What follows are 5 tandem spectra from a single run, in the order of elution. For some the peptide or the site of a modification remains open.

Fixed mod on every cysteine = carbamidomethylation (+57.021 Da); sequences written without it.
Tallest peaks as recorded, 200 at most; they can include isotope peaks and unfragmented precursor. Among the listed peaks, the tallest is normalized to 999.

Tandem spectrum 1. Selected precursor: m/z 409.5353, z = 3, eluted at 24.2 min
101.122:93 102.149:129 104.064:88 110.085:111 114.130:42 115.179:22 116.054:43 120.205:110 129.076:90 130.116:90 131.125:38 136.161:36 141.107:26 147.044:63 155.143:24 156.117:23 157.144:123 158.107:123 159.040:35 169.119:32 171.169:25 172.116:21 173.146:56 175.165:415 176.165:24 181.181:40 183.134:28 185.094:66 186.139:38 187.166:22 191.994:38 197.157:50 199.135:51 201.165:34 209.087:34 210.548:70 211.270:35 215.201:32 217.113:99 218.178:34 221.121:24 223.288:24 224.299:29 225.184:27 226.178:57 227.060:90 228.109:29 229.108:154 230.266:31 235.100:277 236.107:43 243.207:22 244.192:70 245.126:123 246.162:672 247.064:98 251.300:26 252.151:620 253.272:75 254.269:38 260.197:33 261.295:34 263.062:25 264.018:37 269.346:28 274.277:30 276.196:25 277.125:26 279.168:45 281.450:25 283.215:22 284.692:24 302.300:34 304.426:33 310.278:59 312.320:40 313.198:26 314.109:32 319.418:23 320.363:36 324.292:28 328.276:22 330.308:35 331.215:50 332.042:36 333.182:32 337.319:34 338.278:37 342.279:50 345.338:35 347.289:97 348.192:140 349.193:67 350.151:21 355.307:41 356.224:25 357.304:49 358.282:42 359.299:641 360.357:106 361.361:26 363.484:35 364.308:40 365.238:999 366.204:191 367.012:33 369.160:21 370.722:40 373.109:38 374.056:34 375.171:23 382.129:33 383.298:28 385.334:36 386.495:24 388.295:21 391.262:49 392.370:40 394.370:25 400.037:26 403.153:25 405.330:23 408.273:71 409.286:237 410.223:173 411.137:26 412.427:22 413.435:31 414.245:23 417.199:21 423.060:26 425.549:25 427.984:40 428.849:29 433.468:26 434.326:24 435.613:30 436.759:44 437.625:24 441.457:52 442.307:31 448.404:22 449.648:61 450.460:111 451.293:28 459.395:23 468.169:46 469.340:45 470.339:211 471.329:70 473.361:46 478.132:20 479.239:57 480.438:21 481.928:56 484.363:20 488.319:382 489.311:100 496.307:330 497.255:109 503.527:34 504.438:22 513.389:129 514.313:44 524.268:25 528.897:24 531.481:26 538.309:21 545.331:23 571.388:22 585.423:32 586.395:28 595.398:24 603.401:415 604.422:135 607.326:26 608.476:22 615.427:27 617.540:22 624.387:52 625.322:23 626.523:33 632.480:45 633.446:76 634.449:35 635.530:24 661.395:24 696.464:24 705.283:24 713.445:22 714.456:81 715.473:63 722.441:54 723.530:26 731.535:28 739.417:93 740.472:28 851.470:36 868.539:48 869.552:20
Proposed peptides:
1. NHLMQDEIAR, probability 0.60
Interpreted peaks: y8-H2O^2 = 479.239

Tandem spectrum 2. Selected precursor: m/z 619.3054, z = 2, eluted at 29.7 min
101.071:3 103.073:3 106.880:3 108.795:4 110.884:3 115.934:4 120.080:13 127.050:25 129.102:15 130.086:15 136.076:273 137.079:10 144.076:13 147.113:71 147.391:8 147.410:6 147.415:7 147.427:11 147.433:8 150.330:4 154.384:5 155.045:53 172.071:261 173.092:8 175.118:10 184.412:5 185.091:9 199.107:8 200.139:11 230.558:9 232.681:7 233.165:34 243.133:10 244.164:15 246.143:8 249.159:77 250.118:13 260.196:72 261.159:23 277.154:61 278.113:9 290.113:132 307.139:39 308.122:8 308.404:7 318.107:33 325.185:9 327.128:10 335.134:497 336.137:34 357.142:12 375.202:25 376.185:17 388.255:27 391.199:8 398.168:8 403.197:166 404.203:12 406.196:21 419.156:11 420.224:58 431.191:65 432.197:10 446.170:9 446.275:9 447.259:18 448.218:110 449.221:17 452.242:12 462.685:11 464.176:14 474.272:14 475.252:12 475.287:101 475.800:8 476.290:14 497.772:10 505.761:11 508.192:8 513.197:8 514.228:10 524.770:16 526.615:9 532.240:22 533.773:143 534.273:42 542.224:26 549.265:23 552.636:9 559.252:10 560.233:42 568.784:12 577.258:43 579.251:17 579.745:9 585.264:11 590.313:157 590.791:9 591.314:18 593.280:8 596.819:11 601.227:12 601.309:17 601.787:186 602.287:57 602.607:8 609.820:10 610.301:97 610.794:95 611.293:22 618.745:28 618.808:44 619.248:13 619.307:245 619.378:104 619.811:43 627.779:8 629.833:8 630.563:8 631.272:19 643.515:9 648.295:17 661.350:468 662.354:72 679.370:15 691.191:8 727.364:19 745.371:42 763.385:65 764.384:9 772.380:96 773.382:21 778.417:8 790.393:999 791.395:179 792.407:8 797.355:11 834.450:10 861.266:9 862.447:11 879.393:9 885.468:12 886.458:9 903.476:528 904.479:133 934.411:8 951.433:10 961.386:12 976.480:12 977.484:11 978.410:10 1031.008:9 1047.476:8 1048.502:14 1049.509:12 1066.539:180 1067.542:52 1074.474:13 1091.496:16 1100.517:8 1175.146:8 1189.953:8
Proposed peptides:
1. GNYLEADSQLK, probability 0.99
PTMs: none; Molecular formula: C53H84N14O20; Precursor error: -1.9 ppm
Interpreted peaks: immonium Q = 101.071, y1-H2O = 129.102, y1-NH3 = 130.086, immonium Y = 136.076, immonium Y iso1 = 137.079, a2 = 144.076, y1 = 147.113, b2-NH3 = 155.045, b2 = 172.071, int(LE) = 243.133, int(YL-CO) = 249.159, int(NY-CO) = 250.118, y2 = 260.196, int(YL) = 277.154, int(NY) = 278.113, a3 = 307.139, b3-NH3 = 318.107, b3 = 335.134, b3 iso1 = 336.137, y3 = 388.255, int(NYL) = 391.199, int(YLE) = 406.196, a4 = 420.224, b4-NH3 = 431.191, b4-NH3 iso1 = 432.197, b4 = 448.218, b4 iso1 = 449.221, y8^2 = 452.242, y4 = 475.287, y4 iso1 = 476.290, y9-H2O^2 = 524.770, y9^2 = 533.773, y9^2 iso1 = 534.273, a5 = 549.265, b5-H2O = 559.252, b5-NH3 = 560.233, b5 = 577.258, y5 = 590.313, y10^2 = 590.791, y5 iso1 = 591.314, precursor-H2O^2 = 610.301, precursor-NH3^2 = 610.794, precursor-NH3^2 iso1 = 611.293, precursor^2 = 619.307, precursor^2 iso1 = 619.811, b6-NH3 = 631.272, b6 = 648.295, y6 = 661.350, y6 iso1 = 662.354, y7-H2O = 772.380, y7-H2O iso1 = 773.382, y7 = 790.393, y7 iso1 = 791.395, y8-H2O = 885.468, y8-NH3 = 886.458, y8 = 903.476, y8 iso1 = 904.479, b9-NH3 = 961.386, b9 = 978.410, y9 = 1066.539, y9 iso1 = 1067.542, b10-NH3 = 1074.474, b10 = 1091.496

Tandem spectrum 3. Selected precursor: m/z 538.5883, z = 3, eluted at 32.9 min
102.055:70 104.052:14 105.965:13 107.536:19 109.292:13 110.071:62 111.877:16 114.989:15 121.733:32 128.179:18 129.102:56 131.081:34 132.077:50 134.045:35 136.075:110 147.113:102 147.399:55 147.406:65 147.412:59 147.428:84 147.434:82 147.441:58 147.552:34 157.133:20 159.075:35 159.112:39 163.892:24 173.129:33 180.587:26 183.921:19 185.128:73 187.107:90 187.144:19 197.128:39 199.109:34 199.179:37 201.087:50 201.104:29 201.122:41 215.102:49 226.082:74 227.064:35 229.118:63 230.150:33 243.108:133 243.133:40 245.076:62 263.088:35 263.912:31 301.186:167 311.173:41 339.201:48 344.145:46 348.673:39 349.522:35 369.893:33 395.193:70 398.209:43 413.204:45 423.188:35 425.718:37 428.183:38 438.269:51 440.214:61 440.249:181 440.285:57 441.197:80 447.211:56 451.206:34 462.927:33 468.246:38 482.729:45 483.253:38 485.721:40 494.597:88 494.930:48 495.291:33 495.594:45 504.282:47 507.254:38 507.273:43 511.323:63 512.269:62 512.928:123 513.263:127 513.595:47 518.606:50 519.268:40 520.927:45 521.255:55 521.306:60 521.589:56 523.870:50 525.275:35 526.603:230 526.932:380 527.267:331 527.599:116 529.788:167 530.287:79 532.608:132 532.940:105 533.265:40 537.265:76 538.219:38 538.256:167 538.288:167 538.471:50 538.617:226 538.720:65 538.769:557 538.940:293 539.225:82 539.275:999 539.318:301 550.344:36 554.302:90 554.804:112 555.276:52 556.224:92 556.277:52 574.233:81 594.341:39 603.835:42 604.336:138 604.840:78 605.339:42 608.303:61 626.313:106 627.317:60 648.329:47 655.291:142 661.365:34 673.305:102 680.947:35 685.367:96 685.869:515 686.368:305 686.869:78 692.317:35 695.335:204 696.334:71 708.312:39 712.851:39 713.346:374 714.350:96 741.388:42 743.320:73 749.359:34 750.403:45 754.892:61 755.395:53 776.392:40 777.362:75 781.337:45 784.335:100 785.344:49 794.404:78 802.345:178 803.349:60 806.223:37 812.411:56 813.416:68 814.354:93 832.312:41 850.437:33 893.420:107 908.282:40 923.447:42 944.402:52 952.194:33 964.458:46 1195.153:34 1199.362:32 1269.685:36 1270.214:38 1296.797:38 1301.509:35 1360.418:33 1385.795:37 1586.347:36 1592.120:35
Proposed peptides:
1. EDTLDVEVSASGYTK, probability 0.99
PTMs: none; Molecular formula: C68H108N16O29; Precursor error: -2.3 ppm
Interpreted peaks: a1 = 102.055, y1-H2O = 129.102, immonium Y = 136.075, y1 = 147.113, b2-H2O = 227.064, y2-H2O = 230.150, b2 = 245.076, int(DVE) = 344.145, b4-H2O = 441.197, y4 = 468.246, y5 = 555.276, b5-H2O = 556.224, b5 = 574.233, y6-H2O = 608.303, y6 = 626.313, y6 iso1 = 627.317, b6-H2O = 655.291, b6 = 673.305, y7-H2O = 695.335, y7-H2O iso1 = 696.334, y7 = 713.346, y7 iso1 = 714.350, b7-H2O = 784.335, b7-H2O iso1 = 785.344, y8-H2O = 794.404, b7 = 802.345, b7 iso1 = 803.349, y8 = 812.411, y9-H2O = 923.447

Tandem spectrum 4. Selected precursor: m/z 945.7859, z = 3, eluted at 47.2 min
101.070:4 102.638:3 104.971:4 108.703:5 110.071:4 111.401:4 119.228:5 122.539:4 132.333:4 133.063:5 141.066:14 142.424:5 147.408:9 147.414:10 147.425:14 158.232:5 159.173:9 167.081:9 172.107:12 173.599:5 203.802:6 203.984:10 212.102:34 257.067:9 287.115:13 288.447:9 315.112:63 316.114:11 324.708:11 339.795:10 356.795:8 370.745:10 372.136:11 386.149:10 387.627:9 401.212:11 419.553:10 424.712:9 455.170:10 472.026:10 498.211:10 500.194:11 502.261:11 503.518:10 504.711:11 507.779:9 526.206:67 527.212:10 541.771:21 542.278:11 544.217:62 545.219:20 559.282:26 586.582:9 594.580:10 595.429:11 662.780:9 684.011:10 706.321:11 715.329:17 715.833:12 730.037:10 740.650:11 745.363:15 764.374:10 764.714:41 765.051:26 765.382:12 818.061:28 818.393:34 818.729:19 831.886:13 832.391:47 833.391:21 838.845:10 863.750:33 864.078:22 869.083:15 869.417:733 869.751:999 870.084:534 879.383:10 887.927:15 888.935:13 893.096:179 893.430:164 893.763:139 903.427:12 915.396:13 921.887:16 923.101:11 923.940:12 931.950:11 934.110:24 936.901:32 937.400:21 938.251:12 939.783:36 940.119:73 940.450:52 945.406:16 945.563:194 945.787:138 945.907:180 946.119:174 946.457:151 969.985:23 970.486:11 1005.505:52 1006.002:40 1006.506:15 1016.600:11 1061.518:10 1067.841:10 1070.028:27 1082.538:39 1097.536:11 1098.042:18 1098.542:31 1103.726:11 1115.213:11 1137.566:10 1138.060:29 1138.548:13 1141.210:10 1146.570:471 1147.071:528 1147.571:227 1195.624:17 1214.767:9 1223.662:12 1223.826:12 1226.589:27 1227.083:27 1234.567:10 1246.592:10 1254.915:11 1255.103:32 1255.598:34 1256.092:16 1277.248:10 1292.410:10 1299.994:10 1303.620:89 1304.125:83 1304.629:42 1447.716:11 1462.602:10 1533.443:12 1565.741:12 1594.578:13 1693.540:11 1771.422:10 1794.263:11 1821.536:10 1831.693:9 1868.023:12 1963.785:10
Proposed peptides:
1. GTAPGCPGQANSDLGSVALHLSWGPTER, probability 0.90
PTMs: only the fixed ones; Molecular formula: C120H187N37O41S; Precursor error: -1.7 ppm
Interpreted peaks: immonium Q = 101.070, immonium H = 110.071, b2-H2O = 141.066, b3-H2O = 212.102, int(PGC) = 315.112, int(PGC) iso1 = 316.114, int(GCPG) = 372.136, int(APGC) = 386.149, y4 = 502.261, b6-H2O = 526.206, b6-H2O iso1 = 527.212, y9^2 = 541.771, b6 = 544.217, b6 iso1 = 545.219, y5 = 559.282, y6 = 745.363, y7 = 832.391, y7 iso1 = 833.391, y25^3 = 869.417, y25^3 iso1 = 869.751, y25^3 iso2 = 870.084, b10-H2O = 879.383, y26^3 = 893.096, y26^3 iso1 = 893.430, y26^3 iso2 = 893.763, precursor-H2O^3 = 939.783, precursor-NH3^3 = 940.119, precursor-NH3^3 iso1 = 940.450, precursor^3 = 945.787, precursor^3 iso1 = 946.119, precursor^3 iso2 = 946.457, y18^2 = 969.985, y18^2 iso1 = 970.486, y19^2 = 1005.505, y19^2 iso1 = 1006.002, y19^2 iso2 = 1006.506, y9 = 1082.538, y21^2 = 1098.042, y21^2 iso1 = 1098.542, y22-H2O^2 = 1137.566, y22-NH3^2 = 1138.060, y22^2 = 1146.570, y22^2 iso1 = 1147.071, y22^2 iso2 = 1147.571, y10 = 1195.624, y23^2 = 1226.589, y23^2 iso1 = 1227.083, y24-NH3^2 = 1246.592, y24^2 = 1255.103, y24^2 iso1 = 1255.598, y24^2 iso2 = 1256.092, y25^2 = 1303.620, y25^2 iso1 = 1304.125, y25^2 iso2 = 1304.629

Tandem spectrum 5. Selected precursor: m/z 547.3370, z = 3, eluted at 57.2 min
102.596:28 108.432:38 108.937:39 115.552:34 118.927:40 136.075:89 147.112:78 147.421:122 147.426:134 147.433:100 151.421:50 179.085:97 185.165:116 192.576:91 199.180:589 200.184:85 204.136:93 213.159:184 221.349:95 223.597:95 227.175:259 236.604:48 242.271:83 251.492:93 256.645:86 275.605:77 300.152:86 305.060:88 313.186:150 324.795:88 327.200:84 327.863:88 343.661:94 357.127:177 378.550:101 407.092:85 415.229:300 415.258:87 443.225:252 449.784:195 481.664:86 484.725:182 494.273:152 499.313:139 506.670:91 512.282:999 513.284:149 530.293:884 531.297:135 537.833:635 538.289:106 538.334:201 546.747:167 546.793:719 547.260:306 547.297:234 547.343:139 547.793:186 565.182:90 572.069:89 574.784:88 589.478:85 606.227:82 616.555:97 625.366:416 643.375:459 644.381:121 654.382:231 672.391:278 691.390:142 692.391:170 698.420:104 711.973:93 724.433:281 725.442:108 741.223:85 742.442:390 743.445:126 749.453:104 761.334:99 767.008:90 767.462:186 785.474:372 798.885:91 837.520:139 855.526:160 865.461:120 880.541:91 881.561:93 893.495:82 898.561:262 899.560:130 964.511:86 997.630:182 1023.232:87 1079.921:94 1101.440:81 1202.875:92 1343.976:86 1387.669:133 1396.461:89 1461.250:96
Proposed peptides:
1. ILSGISTLLVLPTGAGK, probability 0.99
PTMs: none; Molecular formula: C75H134N18O22; Precursor error: -1.7 ppm
Interpreted peaks: y1 = 147.112, int(LV-CO) = 185.165, a2 = 199.180, a2 iso1 = 200.184, y2 = 204.136, int(LV) = 213.159, b2 = 227.175, y6-H2O^2 = 256.645, y7-H2O^2 = 313.186, y5-H2O = 415.229, y6-H2O = 512.282, y6-H2O iso1 = 513.284, y6 = 530.293, y6 iso1 = 531.297, y7-H2O = 625.366, y7 = 643.375, y7 iso1 = 644.381, b7-H2O = 654.382, b7 = 672.391, y8-H2O = 724.433, y8-H2O iso1 = 725.442, y8 = 742.442, y8 iso1 = 743.445, b8-H2O = 767.462, b8 = 785.474, y9-H2O = 837.520, y9 = 855.526, b9-H2O = 880.541, b9 = 898.561, b9 iso1 = 899.560, b10 = 997.630

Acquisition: Conditions of this sample: run type: standard. Ions fragmented via HCD. These are synthetic peptides, not a digest.